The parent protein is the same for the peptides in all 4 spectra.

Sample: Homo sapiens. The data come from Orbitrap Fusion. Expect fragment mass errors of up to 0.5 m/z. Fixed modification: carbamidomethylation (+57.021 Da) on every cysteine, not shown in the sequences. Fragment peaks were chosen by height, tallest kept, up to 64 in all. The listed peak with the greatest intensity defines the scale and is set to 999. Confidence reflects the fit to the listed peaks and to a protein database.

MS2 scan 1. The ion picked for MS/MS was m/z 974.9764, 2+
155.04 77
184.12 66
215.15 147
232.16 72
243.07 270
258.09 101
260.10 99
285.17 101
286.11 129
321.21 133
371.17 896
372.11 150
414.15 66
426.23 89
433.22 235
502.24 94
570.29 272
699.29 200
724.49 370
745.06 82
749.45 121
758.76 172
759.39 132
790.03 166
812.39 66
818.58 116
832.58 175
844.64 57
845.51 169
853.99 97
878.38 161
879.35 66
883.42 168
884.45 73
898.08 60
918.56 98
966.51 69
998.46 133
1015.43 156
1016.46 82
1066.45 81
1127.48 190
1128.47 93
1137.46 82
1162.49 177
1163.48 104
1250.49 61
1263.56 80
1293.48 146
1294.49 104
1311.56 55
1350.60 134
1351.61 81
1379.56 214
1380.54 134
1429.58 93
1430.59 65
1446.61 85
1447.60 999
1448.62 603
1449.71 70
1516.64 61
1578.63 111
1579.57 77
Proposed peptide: LEQMPSK[+8.0142]EDAIEHFMK[+8.0142]
Probability: 99%
Fragment assignments:
155.04 77 y1
184.12 66 ?
215.15 147 a2
232.16 72 ?
243.07 270 b2
258.09 101 ?
260.10 99 ?
285.17 101 ?
286.11 129 y2
321.21 133 ?
371.17 896 b3
372.11 150 b3 iso1
414.15 66 ?
426.23 89 ?
433.22 235 y3
502.24 94 b4
570.29 272 y4
699.29 200 y5
724.49 370 y12^2
745.06 82 ?
749.45 121 ?
758.76 172 ?
759.39 132 ?
790.03 166 y13^2
812.39 66 y6
818.58 116 ?
832.58 175 b14^2
844.64 57 ?
845.51 169 ?
853.99 97 y14^2
878.38 161 ?
879.35 66 ?
883.42 168 y7
884.45 73 y7 iso1
898.08 60 b15^2
918.56 98 y15^2
966.51 69 ?
998.46 133 y8
1015.43 156 ?
1016.46 82 ?
1066.45 81 b9
1127.48 190 y9
1128.47 93 y9 iso1
1137.46 82 b10
1162.49 177 ?
1163.48 104 ?
1250.49 61 b11
1263.56 80 y10
1293.48 146 ?
1294.49 104 ?
1311.56 55 ?
1350.60 134 y11
1351.61 81 y11 iso1
1379.56 214 b12
1380.54 134 b12 iso1
1429.58 93 y12-H2O
1430.59 65 ?
1446.61 85 ?
1447.60 999 y12
1448.62 603 y12 iso1
1449.71 70 ?
1516.64 61 b13
1578.63 111 y13
1579.57 77 y13 iso1

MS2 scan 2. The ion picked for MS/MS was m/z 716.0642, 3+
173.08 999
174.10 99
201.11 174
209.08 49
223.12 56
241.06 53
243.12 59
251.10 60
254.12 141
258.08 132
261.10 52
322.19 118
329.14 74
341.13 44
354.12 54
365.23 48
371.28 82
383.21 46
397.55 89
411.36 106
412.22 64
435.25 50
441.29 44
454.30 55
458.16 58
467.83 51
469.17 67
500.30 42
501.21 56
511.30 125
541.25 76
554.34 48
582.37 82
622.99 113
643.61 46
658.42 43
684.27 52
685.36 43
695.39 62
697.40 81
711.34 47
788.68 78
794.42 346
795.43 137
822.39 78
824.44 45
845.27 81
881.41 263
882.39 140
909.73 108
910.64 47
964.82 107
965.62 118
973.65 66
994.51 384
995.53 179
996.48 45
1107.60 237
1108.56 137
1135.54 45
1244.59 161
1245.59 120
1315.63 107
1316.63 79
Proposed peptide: SLQELFLAHILSPWGAEVK[+8.0142]
Probability: 99%
Fragment assignments:
173.08 999 a2
174.10 99 ?
201.11 174 b2
209.08 49 ?
223.12 56 ?
241.06 53 ?
243.12 59 ?
251.10 60 ?
254.12 141 y2
258.08 132 ?
261.10 52 ?
322.19 118 ?
329.14 74 b3
341.13 44 ?
354.12 54 ?
365.23 48 y3-H2O
371.28 82 ?
383.21 46 y3
397.55 89 ?
411.36 106 ?
412.22 64 ?
435.25 50 ?
441.29 44 ?
454.30 55 y4
458.16 58 b4
467.83 51 ?
469.17 67 ?
500.30 42 ?
501.21 56 ?
511.30 125 y5
541.25 76 ?
554.34 48 ?
582.37 82 ?
622.99 113 y11^2
643.61 46 ?
658.42 43 y12^2
684.27 52 ?
685.36 43 ?
695.39 62 ?
697.40 81 y6
711.34 47 ?
788.68 78 y14^2
794.42 346 y7
795.43 137 y7 iso1
822.39 78 ?
824.44 45 ?
845.27 81 y15^2
881.41 263 y8
882.39 140 ?
909.73 108 y16^2
910.64 47 ?
964.82 107 ?
965.62 118 ?
973.65 66 y17^2
994.51 384 y9
995.53 179 y9 iso1
996.48 45 ?
1107.60 237 y10
1108.56 137 y10 iso1
1135.54 45 b10-NH3
1244.59 161 y11
1245.59 120 y11 iso1
1315.63 107 y12
1316.63 79 y12 iso1

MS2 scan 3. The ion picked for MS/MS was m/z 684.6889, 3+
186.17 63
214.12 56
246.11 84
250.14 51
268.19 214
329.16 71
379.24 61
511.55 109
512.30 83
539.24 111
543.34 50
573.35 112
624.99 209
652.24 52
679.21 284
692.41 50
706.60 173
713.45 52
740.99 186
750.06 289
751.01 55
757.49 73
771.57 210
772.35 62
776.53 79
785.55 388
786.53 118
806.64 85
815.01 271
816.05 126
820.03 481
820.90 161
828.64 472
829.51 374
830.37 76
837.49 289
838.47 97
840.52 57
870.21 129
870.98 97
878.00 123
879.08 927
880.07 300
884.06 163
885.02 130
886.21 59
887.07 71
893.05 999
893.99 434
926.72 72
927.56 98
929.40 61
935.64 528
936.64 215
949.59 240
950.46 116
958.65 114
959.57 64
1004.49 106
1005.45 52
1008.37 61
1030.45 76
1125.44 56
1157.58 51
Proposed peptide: NR[+10.0083]EELGFR[+10.0083]PEYSASQLK[+8.0142]
Probability: 99%
Fragment assignments:
186.17 63 ?
214.12 56 ?
246.11 84 ?
250.14 51 y2-H2O
268.19 214 y2
329.16 71 ?
379.24 61 y3-NH3
511.55 109 ?
512.30 83 ?
539.24 111 b4
543.34 50 ?
573.35 112 ?
624.99 209 b10^2
652.24 52 b5
679.21 284 ?
692.41 50 ?
706.60 173 b11^2
713.45 52 ?
740.99 186 b12-H2O^2
750.06 289 b12^2
751.01 55 ?
757.49 73 y13^2
771.57 210 ?
772.35 62 ?
776.53 79 b13-H2O^2
785.55 388 b13^2
786.53 118 ?
806.64 85 ?
815.01 271 ?
816.05 126 ?
820.03 481 b14-H2O^2
820.90 161 ?
828.64 472 b14^2
829.51 374 ?
830.37 76 ?
837.49 289 ?
838.47 97 ?
840.52 57 ?
870.21 129 ?
870.98 97 ?
878.00 123 ?
879.08 927 ?
880.07 300 ?
884.06 163 b15-H2O^2
885.02 130 ?
886.21 59 ?
887.07 71 ?
893.05 999 b15^2
893.99 434 ?
926.72 72 ?
927.56 98 ?
929.40 61 ?
935.64 528 ?
936.64 215 ?
949.59 240 b16^2
950.46 116 ?
958.65 114 ?
959.57 64 ?
1004.49 106 b8-H2O
1005.45 52 ?
1008.37 61 ?
1030.45 76 y9
1125.44 56 ?
1157.58 51 ?

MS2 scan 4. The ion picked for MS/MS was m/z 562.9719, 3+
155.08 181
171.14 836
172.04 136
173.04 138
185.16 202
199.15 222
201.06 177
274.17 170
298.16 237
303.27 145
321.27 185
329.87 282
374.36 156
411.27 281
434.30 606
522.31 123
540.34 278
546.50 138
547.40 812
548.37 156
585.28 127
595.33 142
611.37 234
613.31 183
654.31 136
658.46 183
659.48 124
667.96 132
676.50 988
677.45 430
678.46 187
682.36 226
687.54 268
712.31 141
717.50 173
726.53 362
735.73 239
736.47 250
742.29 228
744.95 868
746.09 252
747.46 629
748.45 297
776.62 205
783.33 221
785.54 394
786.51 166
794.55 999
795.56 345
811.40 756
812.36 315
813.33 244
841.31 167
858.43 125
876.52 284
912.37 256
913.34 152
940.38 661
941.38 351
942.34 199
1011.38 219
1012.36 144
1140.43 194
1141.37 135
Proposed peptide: VVDR[+10.0083]DSEEAEIIR[+10.0083]K[+8.0142]
Probability: 99%
Fragment assignments:
155.08 181 y1
171.14 836 a2
172.04 136 ?
173.04 138 ?
185.16 202 ?
199.15 222 b2
201.06 177 ?
274.17 170 y4^2
298.16 237 b5^2
303.27 145 ?
321.27 185 y2
329.87 282 ?
374.36 156 y6^2
411.27 281 ?
434.30 606 y3
522.31 123 ?
540.34 278 ?
546.50 138 ?
547.40 812 y4
548.37 156 y4 iso1
585.28 127 ?
595.33 142 b5
611.37 234 ?
613.31 183 ?
654.31 136 a6
658.46 183 y5-H2O
659.48 124 ?
667.96 132 ?
676.50 988 y5
677.45 430 y5 iso1
678.46 187 ?
682.36 226 b6
687.54 268 y11^2
712.31 141 ?
717.50 173 ?
726.53 362 ?
735.73 239 ?
736.47 250 ?
742.29 228 ?
744.95 868 y12^2
746.09 252 ?
747.46 629 y6
748.45 297 y6 iso1
776.62 205 ?
783.33 221 ?
785.54 394 y13-H2O^2
786.51 166 ?
794.55 999 y13^2
795.56 345 ?
811.40 756 b7
812.36 315 b7 iso1
813.33 244 ?
841.31 167 ?
858.43 125 ?
876.52 284 y7
912.37 256 ?
913.34 152 ?
940.38 661 b8
941.38 351 b8 iso1
942.34 199 ?
1011.38 219 b9
1012.36 144 b9 iso1
1140.43 194 b10
1141.37 135 b10 iso1

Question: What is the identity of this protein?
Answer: Poly [ADP-ribose] polymerase 1 (PARP1, P09874).

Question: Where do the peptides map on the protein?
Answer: NREELGFRPEYSASQLK (166-182), SLQELFLAHILSPWGAEVK (468-486), LEQMPSKEDAIEHFMK (601-616), VVDRDSEEAEIIRK (803-816).

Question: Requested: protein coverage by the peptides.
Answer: In residues: 66 of 1014, or 7%.